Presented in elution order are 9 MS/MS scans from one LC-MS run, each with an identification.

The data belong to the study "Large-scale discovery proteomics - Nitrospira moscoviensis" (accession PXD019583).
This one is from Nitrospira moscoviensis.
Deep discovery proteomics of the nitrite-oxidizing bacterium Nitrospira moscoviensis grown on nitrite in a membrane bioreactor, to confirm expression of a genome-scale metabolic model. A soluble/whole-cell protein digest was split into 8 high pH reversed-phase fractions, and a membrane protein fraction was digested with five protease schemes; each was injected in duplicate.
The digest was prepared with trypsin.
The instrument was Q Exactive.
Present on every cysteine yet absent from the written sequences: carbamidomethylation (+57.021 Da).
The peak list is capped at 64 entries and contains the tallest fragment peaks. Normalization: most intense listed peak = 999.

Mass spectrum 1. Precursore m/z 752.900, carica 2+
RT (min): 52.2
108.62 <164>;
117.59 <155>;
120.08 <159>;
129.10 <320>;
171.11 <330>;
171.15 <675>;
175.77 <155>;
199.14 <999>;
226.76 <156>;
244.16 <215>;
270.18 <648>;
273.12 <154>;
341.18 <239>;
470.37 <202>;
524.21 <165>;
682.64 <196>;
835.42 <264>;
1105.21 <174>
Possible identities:
#1 VVAVSDVSGGIYNPK (prob. 90%)
Protein match: Glutamate dehydrogenase (gdhA, A0A0K2G876) | Order not shown by the fragments: V4-V7, S8-N13, P14-K15
Ion assignments:
- y1-H2O, 129.10
- int. VA, 171.11
- a2, 171.15
- b2, 199.14
- y2, 244.16
- b3, 270.18
- y3-NH3, 341.18
- y8, 835.42

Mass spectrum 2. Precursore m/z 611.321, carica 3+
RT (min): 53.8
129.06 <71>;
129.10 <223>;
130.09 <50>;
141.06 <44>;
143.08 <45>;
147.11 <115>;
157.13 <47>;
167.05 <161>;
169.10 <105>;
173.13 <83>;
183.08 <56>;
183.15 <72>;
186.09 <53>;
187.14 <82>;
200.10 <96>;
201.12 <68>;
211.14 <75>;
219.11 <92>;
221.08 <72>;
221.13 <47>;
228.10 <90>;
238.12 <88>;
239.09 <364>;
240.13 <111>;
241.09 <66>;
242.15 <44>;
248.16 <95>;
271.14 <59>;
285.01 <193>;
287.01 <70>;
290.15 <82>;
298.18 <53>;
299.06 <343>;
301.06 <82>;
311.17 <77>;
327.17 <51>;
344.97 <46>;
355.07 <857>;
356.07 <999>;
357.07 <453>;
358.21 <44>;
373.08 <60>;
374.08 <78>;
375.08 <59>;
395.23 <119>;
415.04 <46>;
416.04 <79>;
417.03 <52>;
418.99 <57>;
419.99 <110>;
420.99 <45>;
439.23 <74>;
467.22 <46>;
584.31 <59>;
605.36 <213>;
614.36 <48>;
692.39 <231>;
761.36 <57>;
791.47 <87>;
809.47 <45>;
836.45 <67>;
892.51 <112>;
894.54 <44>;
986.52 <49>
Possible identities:
#1 ASSPAAAQAGQTVSPLFTK (prob. 90%)
Protein match: Nitrogen assimilation regulatory protein NtrX (ntrX, A0A0K2G9K9) | Order not shown by the fragments: A1-Q11, P15-L16
Ion assignments:
- y1-H2O, 129.10
- y1-NH3, 130.09
- b2-H2O, 141.06
- y1, 147.11
- b3-H2O, 228.10
- y2, 248.16
- y3, 395.23
- b6-H2O, 467.22
- y5, 605.36
- y6, 692.39
- y7, 791.47
- y8, 892.51

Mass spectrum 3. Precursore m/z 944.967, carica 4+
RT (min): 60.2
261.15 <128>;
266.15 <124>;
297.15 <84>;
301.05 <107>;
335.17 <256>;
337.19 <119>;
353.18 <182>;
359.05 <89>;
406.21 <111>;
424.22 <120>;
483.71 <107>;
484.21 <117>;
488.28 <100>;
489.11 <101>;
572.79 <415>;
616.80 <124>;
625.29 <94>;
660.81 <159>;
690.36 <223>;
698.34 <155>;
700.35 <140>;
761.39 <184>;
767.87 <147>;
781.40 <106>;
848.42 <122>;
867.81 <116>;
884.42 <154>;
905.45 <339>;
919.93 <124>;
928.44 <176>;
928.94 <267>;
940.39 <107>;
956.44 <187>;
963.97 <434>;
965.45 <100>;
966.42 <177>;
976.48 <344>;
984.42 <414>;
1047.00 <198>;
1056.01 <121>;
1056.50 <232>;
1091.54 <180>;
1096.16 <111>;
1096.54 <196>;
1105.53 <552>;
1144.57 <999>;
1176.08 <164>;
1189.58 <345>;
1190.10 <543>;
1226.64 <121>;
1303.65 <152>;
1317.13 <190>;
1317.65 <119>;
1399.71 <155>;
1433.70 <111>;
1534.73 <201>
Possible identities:
#1 DRSHAAGGMTPPAALTPSHAPSVPAPSAPAAGSAAMNINK (prob. 90%)
Protein match: Uncharacterized protein (NITMOv2_0954, A0A0K2G8V4) | Order not shown by the fragments: D1-T10, P11-A13, P17-H19, P21-S22, P24-A25, P26-A28, P29-A30, A35-M36, N37-I38, N39-K40
Ion assignments:
- y2, 261.15
- int. PPA, 266.15
- int. PAAG, 297.15
- int. PPAA, 337.19
- int. PAPS, 353.18
- int. PAPSA, 424.22
- b10-H2O^2, 483.71
- b10-NH3^2, 484.21
- y4, 488.28
- y12^2, 572.79
- b13^2, 625.29
- b14^2, 660.81
- y6, 690.36
- y15^2, 700.35
- y7, 761.39
- b16^2, 767.87
- y8, 848.42
- y9, 905.45
- b19-NH3^2, 919.93
- b19^2, 928.44
- b19^2 iso1, 928.94
- b20^2, 963.97
- b10-H2O, 966.42
- y10, 976.48
- b10, 984.42
- b22-H2O^2, 1047.00
- b22^2, 1056.01
- b23-H2O^2, 1096.54
- b23^2, 1105.53
- y12, 1144.57
- b25^2, 1189.58
- b28^2, 1317.13
- y15, 1399.71
- b15, 1433.70
- b16, 1534.73

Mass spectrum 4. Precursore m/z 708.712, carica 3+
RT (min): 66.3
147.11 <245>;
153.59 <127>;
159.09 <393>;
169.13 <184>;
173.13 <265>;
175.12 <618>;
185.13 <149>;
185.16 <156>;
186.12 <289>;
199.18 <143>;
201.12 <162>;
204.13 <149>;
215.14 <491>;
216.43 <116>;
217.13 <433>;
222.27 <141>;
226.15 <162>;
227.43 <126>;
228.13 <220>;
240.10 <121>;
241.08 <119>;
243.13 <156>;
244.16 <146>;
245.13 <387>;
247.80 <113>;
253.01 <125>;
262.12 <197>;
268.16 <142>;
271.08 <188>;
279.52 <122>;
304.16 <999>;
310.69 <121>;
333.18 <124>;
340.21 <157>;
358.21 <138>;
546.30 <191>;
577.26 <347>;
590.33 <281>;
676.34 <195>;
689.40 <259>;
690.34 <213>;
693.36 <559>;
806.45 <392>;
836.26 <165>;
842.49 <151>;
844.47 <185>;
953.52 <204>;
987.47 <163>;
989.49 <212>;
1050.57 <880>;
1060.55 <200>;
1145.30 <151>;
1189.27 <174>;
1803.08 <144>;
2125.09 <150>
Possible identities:
#1 KQIGYVQQEPFLFNGTVR (prob. 90%)
Protein match: Multidrug resistance ABC transporter ATP-binding and permease (NITMOv2_2407, A0A0K2GDZ0) | Order not shown by the fragments: K1-Y5, Q7-E9, N14-V17
Ion assignments:
- y1, 175.12
- y3-NH3, 358.21
- y5, 546.30
- b5, 590.33
- y6-NH3, 676.34
- b6, 689.40
- y6, 693.36
- y7, 806.45
- y8, 953.52
- y9, 1050.57

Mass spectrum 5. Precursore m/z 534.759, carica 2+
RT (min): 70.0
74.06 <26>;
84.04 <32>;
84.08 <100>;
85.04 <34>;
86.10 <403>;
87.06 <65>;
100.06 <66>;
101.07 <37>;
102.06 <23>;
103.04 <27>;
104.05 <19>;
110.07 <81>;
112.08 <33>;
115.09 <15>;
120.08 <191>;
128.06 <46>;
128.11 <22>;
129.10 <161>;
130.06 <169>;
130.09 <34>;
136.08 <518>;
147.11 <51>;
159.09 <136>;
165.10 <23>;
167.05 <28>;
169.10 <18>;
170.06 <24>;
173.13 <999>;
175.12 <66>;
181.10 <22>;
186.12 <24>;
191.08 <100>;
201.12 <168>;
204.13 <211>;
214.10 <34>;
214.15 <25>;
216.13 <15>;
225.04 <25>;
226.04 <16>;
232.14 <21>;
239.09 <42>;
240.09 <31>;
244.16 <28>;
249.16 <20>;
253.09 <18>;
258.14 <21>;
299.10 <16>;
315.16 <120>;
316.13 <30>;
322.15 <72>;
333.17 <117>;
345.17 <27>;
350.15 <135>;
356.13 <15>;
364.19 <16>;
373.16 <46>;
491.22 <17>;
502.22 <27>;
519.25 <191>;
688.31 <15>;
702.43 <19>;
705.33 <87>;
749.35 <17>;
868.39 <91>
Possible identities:
#1 SLYWWEGK (prob. 99%)
Protein match: Divalent-cation tolerance protein CutA (Modular protein) (NITMOv2_4163, A0A0K2GHU8) | Order not shown by the fragments: S1-L2
Ion assignments:
- immonium E-H2O, 84.04
- immonium K-NH3, 84.08
- immonium L/I, 86.10
- immonium E, 102.06
- y1-H2O, 129.10
- y1-NH3, 130.09
- immonium Y, 136.08
- y1, 147.11
- immonium W, 159.09
- a2, 173.13
- y2-H2O, 186.12
- b2, 201.12
- y2, 204.13
- y3-H2O, 315.16
- int. WE, 316.13
- int. YW-CO, 322.15
- y3, 333.17
- int. WW-CO, 345.17
- int. YW, 350.15
- b3, 364.19
- int. WW, 373.16
- y4, 519.25
- y5-NH3, 688.31
- y5, 705.33
- y6, 868.39

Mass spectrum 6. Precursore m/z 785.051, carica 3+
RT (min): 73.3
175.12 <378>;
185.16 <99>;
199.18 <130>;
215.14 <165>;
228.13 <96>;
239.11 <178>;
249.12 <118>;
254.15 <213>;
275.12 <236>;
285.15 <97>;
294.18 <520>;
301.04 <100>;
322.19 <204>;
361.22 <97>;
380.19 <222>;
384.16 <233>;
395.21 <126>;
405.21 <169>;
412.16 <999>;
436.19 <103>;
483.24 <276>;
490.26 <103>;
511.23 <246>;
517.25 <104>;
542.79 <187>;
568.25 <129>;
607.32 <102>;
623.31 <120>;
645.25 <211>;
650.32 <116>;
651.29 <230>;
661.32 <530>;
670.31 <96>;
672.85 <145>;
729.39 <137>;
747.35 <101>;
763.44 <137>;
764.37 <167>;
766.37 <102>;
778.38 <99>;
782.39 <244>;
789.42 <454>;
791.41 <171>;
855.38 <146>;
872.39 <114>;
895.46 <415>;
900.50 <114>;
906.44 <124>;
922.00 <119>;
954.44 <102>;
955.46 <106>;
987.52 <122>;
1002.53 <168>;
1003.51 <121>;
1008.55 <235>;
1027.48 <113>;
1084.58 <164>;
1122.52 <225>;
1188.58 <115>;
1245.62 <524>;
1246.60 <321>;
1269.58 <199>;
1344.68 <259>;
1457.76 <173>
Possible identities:
#1 IEHHTFFLEDPSHNLLEFK (prob. 90%)
Protein match: Putative Glyoxalase (NITMOv2_4632, A0A0K2GJ78) | Order not shown by the fragments: I1-H3, T5-D10, N14-E17, F18-K19
Ion assignments:
- a2, 215.14
- y2, 294.18
- b3, 380.19
- y3-H2O, 405.21
- b4, 517.25
- y9^2, 542.79
- b6-H2O, 747.35
- y6, 763.44
- y7, 900.50
- y8, 987.52
- y9, 1084.58
- b10, 1269.58

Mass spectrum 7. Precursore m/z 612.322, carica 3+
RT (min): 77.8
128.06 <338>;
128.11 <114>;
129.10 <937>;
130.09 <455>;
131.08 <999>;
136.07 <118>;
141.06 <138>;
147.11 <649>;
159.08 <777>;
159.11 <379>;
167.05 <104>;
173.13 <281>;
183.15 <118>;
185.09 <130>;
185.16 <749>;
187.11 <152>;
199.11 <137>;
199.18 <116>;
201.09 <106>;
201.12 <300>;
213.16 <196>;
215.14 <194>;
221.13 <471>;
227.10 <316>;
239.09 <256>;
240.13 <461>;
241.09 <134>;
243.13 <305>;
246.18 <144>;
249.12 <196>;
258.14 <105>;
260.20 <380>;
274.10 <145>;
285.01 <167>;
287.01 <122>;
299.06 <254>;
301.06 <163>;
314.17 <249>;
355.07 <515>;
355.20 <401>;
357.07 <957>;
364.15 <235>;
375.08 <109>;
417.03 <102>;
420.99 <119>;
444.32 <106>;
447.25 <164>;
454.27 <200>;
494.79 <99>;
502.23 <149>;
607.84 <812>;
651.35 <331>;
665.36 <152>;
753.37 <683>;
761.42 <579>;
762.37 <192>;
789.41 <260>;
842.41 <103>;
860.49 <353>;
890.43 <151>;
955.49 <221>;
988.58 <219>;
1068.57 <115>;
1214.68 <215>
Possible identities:
#1 ASVTFDPEKVGMEALIK (prob. 99%)
Protein match: Mercuric transport protein periplasmic component (merP, A0A0K2GAJ4) | Order not shown by the fragments: A1-S2, T4-F5, P7-E8, G11-E13, A14-L15
Ion assignments:
- y1-H2O, 129.10
- y1-NH3, 130.09
- a2, 131.08
- b2-H2O, 141.06
- y1, 147.11
- b2, 159.08
- b3-H2O, 240.13
- b3, 258.14
- y2, 260.20
- int. EAL, 314.17
- int. PEK, 355.20
- int. TFD, 364.15
- y4, 444.32
- int. PEKV, 454.27
- y9^2, 494.79
- y11^2, 607.84
- y12^2, 665.36
- y7, 761.42
- y14^2, 789.41
- y8, 860.49
- y9, 988.58
- y11, 1214.68

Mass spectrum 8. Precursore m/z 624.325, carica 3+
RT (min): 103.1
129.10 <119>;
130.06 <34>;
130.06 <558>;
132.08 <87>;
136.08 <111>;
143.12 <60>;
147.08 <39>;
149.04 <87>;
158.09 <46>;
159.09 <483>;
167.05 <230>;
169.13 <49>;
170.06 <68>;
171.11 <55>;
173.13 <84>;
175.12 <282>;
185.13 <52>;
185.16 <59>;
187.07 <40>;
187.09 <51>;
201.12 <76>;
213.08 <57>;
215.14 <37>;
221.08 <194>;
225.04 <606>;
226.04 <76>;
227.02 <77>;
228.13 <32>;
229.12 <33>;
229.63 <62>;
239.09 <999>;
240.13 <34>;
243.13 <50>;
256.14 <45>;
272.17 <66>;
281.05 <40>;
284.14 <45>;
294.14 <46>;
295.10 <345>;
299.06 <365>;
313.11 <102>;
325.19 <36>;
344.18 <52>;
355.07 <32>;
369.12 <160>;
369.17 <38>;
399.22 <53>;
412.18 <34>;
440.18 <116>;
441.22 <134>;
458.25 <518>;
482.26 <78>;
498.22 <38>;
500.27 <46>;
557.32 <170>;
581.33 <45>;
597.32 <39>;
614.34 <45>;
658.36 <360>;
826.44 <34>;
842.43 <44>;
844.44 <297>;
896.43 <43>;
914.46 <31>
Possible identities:
#1 VGIETVEDALWTVPWR (prob. 99%)
Protein match: ATP-dependent DNA helicase RecG (recG, A0A0K2G9Y6) | Order not shown by the fragments: V1-E4, V6-L10, P14-W15
Ion assignments:
- a2, 129.10
- y1-NH3, 158.09
- immonium W, 159.09
- y1, 175.12
- y3^2, 229.63
- b4, 399.22
- y3-NH3, 441.22
- y3, 458.25
- b5-H2O, 482.26
- b5, 500.27
- y4, 557.32
- b6-H2O, 581.33
- y5, 658.36
- y6-H2O, 826.44
- y6, 844.44
- b9-H2O, 896.43

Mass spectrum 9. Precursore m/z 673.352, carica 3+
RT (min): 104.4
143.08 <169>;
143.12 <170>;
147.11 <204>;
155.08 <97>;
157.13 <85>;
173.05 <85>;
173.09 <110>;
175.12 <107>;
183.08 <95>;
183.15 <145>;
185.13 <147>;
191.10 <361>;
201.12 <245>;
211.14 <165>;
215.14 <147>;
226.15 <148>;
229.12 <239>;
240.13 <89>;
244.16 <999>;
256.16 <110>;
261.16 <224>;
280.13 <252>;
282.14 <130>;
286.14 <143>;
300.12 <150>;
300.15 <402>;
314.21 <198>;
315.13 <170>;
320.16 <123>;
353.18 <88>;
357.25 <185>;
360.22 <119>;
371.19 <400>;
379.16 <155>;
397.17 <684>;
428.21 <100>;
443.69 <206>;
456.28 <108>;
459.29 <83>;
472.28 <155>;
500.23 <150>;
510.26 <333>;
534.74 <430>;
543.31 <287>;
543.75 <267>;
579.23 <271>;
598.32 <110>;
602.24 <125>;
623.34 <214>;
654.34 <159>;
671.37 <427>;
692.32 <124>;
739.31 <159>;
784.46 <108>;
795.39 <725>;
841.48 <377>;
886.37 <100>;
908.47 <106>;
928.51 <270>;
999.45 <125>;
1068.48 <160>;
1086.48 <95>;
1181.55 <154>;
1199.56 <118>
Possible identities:
#1 (pyro)-QAPPSDLLGDLSGLQADLPK (prob. 99%)
Protein match: LysM domain-containing protein (NITMOv2_2298, A0A0K2GCW8) | Order not shown by the fragments: Q1-A2, P4-D6, L8-L11
Ion assignments:
- y1, 147.11
- a2, 155.08
- b2, 183.08
- y2-H2O, 226.15
- y2, 244.16
- b3, 280.13
- int. PPS, 282.14
- int. LGD, 286.14
- int. PSD, 300.12
- int. ADL, 300.15
- int. QAD, 315.13
- int. APPS, 353.18
- y3, 357.25
- int. PPSD, 397.17
- int. LQAD, 428.21
- y4, 472.28
- int. PPSDL, 510.26
- y5, 543.31
- b6, 579.23
- y12-H2O^2, 598.32
- int. PPSDLL, 623.34
- y6-NH3, 654.34
- y6, 671.37
- b7, 692.32
- y7, 784.46
- y8, 841.48
- y9, 928.51